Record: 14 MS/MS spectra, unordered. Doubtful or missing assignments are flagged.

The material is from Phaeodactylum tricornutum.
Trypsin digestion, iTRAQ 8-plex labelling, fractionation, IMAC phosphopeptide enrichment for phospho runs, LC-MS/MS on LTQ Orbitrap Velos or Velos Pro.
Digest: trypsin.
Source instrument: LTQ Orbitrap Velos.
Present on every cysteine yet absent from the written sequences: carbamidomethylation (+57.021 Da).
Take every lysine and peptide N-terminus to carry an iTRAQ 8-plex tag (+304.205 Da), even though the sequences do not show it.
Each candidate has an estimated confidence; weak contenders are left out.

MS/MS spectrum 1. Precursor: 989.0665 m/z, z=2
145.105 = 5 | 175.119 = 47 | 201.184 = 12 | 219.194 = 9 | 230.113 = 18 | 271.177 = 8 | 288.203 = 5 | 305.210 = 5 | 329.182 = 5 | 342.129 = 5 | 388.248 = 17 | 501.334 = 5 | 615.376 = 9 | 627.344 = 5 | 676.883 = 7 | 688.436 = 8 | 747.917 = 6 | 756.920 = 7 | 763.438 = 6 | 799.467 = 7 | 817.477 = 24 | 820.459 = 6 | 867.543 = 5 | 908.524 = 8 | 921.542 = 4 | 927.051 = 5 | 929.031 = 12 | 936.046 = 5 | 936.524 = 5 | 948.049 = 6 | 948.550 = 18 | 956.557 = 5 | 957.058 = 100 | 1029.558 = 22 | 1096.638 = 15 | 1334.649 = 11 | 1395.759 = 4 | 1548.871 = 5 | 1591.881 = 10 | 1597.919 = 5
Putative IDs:
- M[+15.9949]INIRPDEISSIIR (prob. 90%)
Formula: C78[13C]7H149N24[15N]O26S | Species: Phaeodactylum tricornutum
Assignments: 175.119: y1+, 271.177: y2-NH3+, 288.203: y2+, 305.210: cleaved tag, 342.129: internal PDE, 501.334: b2-CH4SO+, 615.376: b3-CH4SO+, 688.436: y6+, 763.438: y13++, 799.467: y7-H2O+, 817.477: y7+, 957.058: precursor-CH4SO++, 1029.558: y9+, 1096.638: b7-CH4SO+, 1395.759: y12-NH3+

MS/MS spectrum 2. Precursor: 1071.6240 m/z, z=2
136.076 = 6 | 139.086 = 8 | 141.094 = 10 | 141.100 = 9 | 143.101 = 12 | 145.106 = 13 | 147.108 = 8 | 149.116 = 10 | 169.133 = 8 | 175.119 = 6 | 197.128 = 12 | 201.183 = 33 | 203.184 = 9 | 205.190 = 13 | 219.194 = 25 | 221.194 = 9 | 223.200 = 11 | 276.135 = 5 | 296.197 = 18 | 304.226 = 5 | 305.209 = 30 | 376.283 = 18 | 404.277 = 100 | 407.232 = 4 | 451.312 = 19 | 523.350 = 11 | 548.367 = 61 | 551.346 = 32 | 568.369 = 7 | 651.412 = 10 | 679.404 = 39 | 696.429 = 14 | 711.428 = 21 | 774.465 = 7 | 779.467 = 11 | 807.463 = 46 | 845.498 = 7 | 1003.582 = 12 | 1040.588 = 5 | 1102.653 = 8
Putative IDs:
- VFQQPVVLTDYPK (prob. 99%)
Formula: C87[13C]14H160N22[15N]2O26 | Species: Phaeodactylum tricornutum
Assignments: 136.076: Imm-Y, 169.133: internal PV-CO, 197.128: internal PV, 276.135: internal FQ, 296.197: internal PVV, 305.209: cleaved tag, 376.283: a1+, 404.277: b1+, 451.312: y1+, 523.350: a2+, 548.367: y2+, 551.346: b2+, 651.412: a3+, 679.404: b3+, 711.428: y3+, 779.467: a4+, 807.463: b4+, 1003.582: b6+, 1040.588: y6+, 1102.653: b7+

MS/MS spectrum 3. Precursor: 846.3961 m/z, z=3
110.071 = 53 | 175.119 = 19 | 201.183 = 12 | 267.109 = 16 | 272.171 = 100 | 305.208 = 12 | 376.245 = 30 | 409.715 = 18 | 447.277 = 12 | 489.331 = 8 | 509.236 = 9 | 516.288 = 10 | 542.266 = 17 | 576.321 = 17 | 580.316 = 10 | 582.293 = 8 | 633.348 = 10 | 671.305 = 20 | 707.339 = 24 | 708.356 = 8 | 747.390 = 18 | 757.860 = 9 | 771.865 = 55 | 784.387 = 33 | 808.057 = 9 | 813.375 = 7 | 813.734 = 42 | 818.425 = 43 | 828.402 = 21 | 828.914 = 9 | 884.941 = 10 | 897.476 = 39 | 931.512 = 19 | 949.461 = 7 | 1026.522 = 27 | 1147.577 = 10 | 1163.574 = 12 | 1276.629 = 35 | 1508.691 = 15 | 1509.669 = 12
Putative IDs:
- AAEGNAISEEHELIESGGS[+79.9663]PR (prob. 90%)
- AAEGNAISEEHELIES[+79.9663]GGSPR (prob. 10%)
These differ only in where the modification sits.
Formula: C95[13C]7H166N30[15N]O42P | Species: Phaeodactylum tricornutum
Assignments (first sequence): 110.071: Imm-H, 175.119: y1+, 267.109: internal EH, 272.171: y2+, 305.208: cleaved tag, 376.245: b1+, 447.277: b2+, 542.266: y6-H3PO4+, 576.321: b3+, 582.293: y11-H3PO4++, 633.348: b4+, 671.305: y7-H3PO4+, 707.339: b11++, 747.390: b5+, 771.865: b12++, 784.387: y8-H3PO4+, 813.734: precursor-H3PO4+++, 818.425: b6+, 828.402: b13++, 884.941: b14++, 897.476: y9-H3PO4+, 931.512: b7+, 949.461: b15++, 1026.522: y10-H3PO4+, 1147.577: b9+, 1163.574: y11-H3PO4+, 1276.629: b10+, 1508.691: y14-H3PO4+

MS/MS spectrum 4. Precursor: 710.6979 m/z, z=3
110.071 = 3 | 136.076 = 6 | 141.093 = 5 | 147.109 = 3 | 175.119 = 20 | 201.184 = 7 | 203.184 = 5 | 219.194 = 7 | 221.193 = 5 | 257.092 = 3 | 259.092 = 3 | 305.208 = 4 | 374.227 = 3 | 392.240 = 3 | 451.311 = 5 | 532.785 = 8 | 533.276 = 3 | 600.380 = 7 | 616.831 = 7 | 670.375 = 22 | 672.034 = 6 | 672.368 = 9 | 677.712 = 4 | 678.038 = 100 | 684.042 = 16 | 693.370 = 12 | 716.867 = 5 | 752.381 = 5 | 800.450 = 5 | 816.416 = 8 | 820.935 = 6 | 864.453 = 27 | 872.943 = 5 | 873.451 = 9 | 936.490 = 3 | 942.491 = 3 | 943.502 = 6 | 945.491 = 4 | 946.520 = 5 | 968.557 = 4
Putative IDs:
- SSVDGASRVS[+79.9663]AEAQLLR (prob. 95%)
Formula: C78[13C]7H149N27[15N]O33P | Species: Phaeodactylum tricornutum
Assignments: 175.119: y1+, 392.240: b1+, 532.785: b8++, 600.380: y5+, 616.831: b10-H3PO4++, 670.375: y13-H3PO4++, 678.038: precursor-H3PO4+++, 693.370: b4+, 716.867: b12-H3PO4++, 752.381: b13-H3PO4++, 800.450: y7+, 816.416: b14-H3PO4++, 820.935: y16-H3PO4++, 872.943: b15-H3PO4++, 873.451: b15-H3PO4++ isotope, 968.557: y9-H3PO4+

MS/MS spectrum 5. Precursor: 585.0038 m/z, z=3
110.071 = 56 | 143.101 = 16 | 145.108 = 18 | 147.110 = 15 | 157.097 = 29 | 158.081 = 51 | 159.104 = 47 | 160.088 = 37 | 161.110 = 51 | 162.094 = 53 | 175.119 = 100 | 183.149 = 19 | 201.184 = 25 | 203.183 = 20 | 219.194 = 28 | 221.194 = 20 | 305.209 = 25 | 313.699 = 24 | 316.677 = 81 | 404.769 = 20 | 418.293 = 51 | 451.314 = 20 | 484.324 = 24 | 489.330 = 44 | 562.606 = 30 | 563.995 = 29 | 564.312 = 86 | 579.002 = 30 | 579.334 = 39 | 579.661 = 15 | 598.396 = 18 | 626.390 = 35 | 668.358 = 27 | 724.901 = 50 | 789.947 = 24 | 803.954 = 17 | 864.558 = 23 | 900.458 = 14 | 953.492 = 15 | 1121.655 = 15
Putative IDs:
- LAHPILGDSRVDR (prob. 90%)
Formula: C69[13C]7H129N24[15N]O22 | Species: Phaeodactylum tricornutum
Assignments: 110.071: Imm-H, 175.119: y1+, 305.209: cleaved tag, 313.699: b3++, 316.677: y5++, 418.293: b1+, 489.330: b2+, 564.312: y10++, 579.002: precursor-H2O+++, 579.334: precursor-NH3+++, 598.396: a3+, 626.390: b3+, 668.358: y12++, 789.947: b12++, 900.458: y8-NH3+, 1121.655: b8+

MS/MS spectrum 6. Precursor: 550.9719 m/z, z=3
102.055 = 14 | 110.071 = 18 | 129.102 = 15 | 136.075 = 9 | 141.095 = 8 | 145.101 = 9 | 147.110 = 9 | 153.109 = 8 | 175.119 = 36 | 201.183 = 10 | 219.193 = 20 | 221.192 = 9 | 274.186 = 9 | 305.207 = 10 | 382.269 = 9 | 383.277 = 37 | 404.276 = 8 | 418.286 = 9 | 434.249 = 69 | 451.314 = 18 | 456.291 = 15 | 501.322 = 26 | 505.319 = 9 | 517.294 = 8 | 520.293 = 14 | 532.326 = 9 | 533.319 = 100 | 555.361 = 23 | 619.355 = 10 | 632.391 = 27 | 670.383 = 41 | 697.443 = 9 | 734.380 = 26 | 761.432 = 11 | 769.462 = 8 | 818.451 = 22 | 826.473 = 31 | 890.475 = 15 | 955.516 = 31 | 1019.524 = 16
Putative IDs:
- EVVEGVDVM[+15.9949]VVR (prob. 99%)
Formula: C64[13C]7H123N18[15N]O23S | Species: Phaeodactylum tricornutum
Assignments: 102.055: Imm-E, 175.119: y1+, 274.186: y2+, 434.249: b1+, 456.291: y4-CH4SO+, 505.319: a2+, 520.293: y4+, 533.319: b2+, 555.361: y5-CH4SO+, 619.355: y5+, 632.391: b3+, 670.383: y6-CH4SO+, 734.380: y6+, 761.432: b4+, 818.451: b5+, 826.473: y8-CH4SO+, 890.475: y8+, 955.516: y9-CH4SO+, 1019.524: y9+

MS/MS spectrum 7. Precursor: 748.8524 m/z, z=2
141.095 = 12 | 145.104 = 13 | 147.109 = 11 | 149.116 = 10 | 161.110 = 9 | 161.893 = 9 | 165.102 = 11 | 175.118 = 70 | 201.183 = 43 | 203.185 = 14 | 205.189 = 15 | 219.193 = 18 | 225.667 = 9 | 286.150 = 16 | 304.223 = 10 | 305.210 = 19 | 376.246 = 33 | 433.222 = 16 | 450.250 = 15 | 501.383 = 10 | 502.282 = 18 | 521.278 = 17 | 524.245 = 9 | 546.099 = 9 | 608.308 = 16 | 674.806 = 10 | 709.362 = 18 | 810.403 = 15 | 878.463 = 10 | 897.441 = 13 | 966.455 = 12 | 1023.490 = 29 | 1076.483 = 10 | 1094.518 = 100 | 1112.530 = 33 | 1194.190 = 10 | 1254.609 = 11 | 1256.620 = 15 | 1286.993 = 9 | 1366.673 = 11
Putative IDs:
- AGS[+79.9663]STTSAFQR (prob. 98%)
Formula: C52[13C]7H98N18[15N]O24P | Species: Phaeodactylum tricornutum
Assignments: 175.118: y1+, 286.150: y2-NH3+, 305.210: cleaved tag, 376.246: b1+, 433.222: y3-NH3+, 450.250: y3+, 502.282: b3-H3PO4+, 521.278: y4+, 608.308: y5+, 709.362: y6+, 810.403: y7+, 878.463: b7-H3PO4+, 897.441: y8+, 966.455: y9-H3PO4+, 1023.490: y10-H3PO4+

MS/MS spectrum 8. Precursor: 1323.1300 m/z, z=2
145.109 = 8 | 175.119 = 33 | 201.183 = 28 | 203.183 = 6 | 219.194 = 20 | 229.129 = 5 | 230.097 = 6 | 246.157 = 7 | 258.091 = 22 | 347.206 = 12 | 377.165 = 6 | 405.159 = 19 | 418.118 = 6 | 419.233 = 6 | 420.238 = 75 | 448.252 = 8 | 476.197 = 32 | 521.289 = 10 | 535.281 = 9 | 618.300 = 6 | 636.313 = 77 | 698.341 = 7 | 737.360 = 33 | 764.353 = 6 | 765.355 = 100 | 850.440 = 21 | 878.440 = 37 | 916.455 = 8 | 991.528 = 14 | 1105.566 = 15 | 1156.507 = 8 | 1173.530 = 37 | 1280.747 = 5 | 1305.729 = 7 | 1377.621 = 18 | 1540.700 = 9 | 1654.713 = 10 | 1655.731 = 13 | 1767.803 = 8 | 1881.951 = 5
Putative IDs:
- DTDEIINYGFPCFAYSTTAR (prob. 99%)
Formula: C111[13C]7H173N28[15N]O38S | Species: Phaeodactylum tricornutum
Assignments: 175.119: y1+, 229.129: y2-NH3+, 230.097: internal PC-CO, 246.157: y2+, 258.091: internal PC, 347.206: y3+, 405.159: internal FPC, 420.238: b1+, 448.252: y4+, 476.197: internal PCFA, 521.289: b2+, 535.281: y5+, 618.300: b3-H2O+, 636.313: b3+, 698.341: y6+, 737.360: a4+, 765.355: b4+, 850.440: a5+, 878.440: b5+, 916.455: y8+, 991.528: b6+, 1105.566: b7+, 1156.507: y10-NH3+, 1173.530: y10+, 1377.621: y12+, 1540.700: y13+, 1654.713: y14+, 1767.803: y15+

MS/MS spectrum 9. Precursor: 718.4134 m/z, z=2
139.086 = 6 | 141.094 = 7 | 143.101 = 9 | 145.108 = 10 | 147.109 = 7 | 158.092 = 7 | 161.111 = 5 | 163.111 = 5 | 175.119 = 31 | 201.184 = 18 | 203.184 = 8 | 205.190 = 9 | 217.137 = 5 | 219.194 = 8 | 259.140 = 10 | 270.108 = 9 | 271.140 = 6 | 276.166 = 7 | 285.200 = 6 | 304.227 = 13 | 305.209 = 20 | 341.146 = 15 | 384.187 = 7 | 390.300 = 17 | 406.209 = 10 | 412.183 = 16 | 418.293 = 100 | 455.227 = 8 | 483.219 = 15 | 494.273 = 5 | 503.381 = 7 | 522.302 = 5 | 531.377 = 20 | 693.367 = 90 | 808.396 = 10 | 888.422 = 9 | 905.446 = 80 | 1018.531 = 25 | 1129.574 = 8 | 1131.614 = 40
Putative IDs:
- LIPDGAAAFTR (prob. 99%)
Formula: C58[13C]7H106N17[15N]O18 | Species: Phaeodactylum tricornutum
Assignments: 158.092: y1-NH3+, 175.119: y1+, 259.140: y2-NH3+, 270.108: internal PDG, 271.140: internal GAAA, 276.166: y2+, 341.146: internal PDGA, 390.300: a1+, 406.209: y3-NH3+, 412.183: internal PDGAA, 418.293: b1+, 483.219: internal PDGAAA, 494.273: y4+, 503.381: a2+, 531.377: b2+, 693.367: y7+, 808.396: y8+, 888.422: y9-NH3+, 905.446: y9+, 1018.531: y10+

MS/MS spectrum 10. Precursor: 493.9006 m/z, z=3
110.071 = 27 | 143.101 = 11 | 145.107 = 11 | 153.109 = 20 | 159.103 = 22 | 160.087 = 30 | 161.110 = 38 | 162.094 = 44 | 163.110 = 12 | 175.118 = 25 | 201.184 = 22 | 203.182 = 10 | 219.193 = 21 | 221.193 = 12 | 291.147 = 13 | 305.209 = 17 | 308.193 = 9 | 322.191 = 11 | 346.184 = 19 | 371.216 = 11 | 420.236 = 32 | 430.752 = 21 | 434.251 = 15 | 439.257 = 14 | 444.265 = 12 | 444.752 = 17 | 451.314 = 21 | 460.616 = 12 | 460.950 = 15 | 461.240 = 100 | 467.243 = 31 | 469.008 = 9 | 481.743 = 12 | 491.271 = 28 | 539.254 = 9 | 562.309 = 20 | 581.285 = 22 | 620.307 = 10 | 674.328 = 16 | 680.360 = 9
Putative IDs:
- DAAESGRS[+79.9663]FR (prob. 60%)
- DAAES[+79.9663]GRSFR (prob. 40%)
These differ only in where the modification sits.
Species: Phaeodactylum tricornutum
Assignments (first sequence): 175.118: y1+, 305.209: cleaved tag, 322.191: y2+, 346.184: y6-H3PO4++, 420.236: b1+, 461.240: precursor-H3PO4+++, 481.743: y9-H3PO4++, 491.271: b2+, 562.309: b3+

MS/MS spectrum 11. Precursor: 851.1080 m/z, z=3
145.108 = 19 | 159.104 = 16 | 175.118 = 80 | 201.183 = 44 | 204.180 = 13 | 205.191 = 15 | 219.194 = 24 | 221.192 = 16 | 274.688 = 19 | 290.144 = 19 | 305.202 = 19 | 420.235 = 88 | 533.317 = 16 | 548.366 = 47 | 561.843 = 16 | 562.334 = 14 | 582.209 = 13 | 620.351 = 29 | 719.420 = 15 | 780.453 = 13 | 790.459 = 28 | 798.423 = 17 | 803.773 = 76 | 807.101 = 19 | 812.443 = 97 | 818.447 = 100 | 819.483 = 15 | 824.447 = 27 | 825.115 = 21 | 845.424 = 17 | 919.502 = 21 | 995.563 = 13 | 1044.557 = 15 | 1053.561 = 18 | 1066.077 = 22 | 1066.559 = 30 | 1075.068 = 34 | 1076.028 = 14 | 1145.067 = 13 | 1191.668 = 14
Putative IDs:
- DISVAEQNTS[+79.9663]TSKLVDR (prob. 45%)
- DISVAEQNTSTS[+79.9663]KLVDR (prob. 25%)
- DISVAEQNT[+79.9663]STSKLVDR (prob. 15%)
- DISVAEQNTST[+79.9663]SKLVDR (prob. 10%)
These differ only in where the modification sits.
Species: Phaeodactylum tricornutum
Assignments (first sequence): 175.118: y1+, 290.144: y2+, 420.235: b1+, 533.317: b2+, 561.843: y7++, 620.351: b3+, 719.420: b4+, 790.459: b5+, 818.447: precursor-H3PO4+++, 845.424: precursor-NH3+++, 919.502: b6+, 1066.559: y16++

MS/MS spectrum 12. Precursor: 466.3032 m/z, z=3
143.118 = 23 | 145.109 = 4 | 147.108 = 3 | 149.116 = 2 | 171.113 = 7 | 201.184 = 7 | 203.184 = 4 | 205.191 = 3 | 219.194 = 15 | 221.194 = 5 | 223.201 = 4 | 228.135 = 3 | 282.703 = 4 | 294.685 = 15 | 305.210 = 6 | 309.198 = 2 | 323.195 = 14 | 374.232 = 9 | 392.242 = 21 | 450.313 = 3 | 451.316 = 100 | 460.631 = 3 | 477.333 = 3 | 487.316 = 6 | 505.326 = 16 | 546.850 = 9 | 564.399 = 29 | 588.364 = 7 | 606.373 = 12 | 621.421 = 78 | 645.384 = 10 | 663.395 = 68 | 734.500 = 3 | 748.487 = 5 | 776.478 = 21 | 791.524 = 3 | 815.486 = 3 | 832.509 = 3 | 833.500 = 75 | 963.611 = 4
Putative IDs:
- SLTGLGLK (prob. 99%)
Formula: C49[13C]14H113N15[15N]2O17 | Species: Phaeodactylum tricornutum
Assignments: 143.118: internal GL-CO, 171.113: internal GL, 228.135: internal GLG, 282.703: y2++, 305.210: cleaved tag, 392.242: b1+, 451.316: y1+, 460.631: precursor-NH3+++, 477.333: a2+, 487.316: b2-H2O+, 505.326: b2+, 564.399: y2+, 588.364: b3-H2O+, 606.373: b3+, 621.421: y3+, 645.384: b4-H2O+, 663.395: b4+, 734.500: y4+, 748.487: a5+, 776.478: b5+, 791.524: y5+, 815.486: b6-H2O+, 833.500: b6+

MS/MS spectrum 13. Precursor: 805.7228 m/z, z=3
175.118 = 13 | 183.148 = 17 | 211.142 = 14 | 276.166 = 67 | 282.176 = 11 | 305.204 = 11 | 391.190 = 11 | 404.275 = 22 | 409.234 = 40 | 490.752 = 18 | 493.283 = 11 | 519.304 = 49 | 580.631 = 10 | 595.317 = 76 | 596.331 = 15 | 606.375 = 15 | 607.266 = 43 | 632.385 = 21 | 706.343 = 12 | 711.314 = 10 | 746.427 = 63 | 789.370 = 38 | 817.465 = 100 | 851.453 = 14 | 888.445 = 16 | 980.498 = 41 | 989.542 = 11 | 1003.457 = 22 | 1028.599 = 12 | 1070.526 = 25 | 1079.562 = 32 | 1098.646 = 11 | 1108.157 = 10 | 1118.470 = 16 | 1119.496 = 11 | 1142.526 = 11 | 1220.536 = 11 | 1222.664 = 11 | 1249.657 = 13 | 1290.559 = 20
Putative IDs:
- VDLNAPLATDDVT[+79.9663]VTDDTR (prob. 98%)
Formula: C91[13C]7H164N26[15N]O41P | Species: Phaeodactylum tricornutum
Assignments: 175.118: y1+, 183.148: internal PL-CO, 211.142: internal PL, 276.166: y2+, 391.190: y3+, 404.275: b1+, 519.304: b2+, 607.266: y5+, 632.385: b3+, 706.343: y6+, 746.427: b4+, 789.370: y7-H3PO4+, 817.465: b5+, 888.445: y8-H3PO4+, 1003.457: y9-H3PO4+, 1098.646: b8+, 1118.470: y10-H3PO4+, 1290.559: y12-H3PO4+

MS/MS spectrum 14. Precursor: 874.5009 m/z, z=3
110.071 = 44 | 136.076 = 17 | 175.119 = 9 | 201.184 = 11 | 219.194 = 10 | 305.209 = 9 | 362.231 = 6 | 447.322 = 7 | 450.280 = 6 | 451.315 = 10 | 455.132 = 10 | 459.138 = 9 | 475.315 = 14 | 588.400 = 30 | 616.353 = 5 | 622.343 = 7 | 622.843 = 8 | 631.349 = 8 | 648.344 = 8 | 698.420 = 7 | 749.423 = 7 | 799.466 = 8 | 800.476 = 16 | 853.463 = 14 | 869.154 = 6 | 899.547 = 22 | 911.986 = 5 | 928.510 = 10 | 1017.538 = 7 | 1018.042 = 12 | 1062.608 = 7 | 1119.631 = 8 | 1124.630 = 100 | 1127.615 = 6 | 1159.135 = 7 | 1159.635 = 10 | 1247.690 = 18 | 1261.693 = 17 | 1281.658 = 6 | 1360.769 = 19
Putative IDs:
- GLLPDVYGQLHPVETPELIAR (prob. 90%)
Formula: C113[13C]7H193N30[15N]O34 | Species: Phaeodactylum tricornutum
Assignments: 110.071: Imm-H, 136.076: Imm-Y, 175.119: y1+, 305.209: cleaved tag, 362.231: b1+, 447.322: a2+, 475.315: b2+, 588.400: b3+, 622.343: y11-H2O++, 622.843: y11-NH3++, 631.349: y11++, 698.420: y6+, 749.423: b11++, 799.466: y7+, 800.476: b5+, 853.463: y15-NH3++, 899.547: b6+, 911.986: b14++, 928.510: y8+, 1017.538: y18++, 1018.042: y18++ isotope, 1062.608: b7+, 1119.631: b8+, 1124.630: y10+, 1247.690: b9+, 1261.693: y11+, 1360.769: b10+